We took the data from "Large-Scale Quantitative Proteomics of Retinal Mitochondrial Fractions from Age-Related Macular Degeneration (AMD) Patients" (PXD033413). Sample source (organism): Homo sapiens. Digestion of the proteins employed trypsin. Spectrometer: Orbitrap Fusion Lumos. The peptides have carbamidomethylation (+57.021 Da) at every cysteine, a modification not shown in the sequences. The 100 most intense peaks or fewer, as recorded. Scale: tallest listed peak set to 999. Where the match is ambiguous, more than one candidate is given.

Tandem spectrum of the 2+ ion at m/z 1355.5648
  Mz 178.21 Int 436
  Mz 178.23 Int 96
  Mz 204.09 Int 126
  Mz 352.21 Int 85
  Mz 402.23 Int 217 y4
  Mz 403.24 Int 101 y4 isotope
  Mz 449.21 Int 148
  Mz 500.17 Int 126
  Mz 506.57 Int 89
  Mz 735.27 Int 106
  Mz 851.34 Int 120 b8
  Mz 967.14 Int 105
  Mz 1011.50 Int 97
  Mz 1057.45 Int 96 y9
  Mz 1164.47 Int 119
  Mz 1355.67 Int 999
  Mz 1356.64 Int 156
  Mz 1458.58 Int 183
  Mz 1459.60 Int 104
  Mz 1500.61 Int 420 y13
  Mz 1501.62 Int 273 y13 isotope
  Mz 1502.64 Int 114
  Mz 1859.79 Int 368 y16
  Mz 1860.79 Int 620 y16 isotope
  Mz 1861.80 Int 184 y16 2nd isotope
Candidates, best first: {"GIDSEDAYPYVGQEESCMYNPTGK": "60%", "something else": "40%"}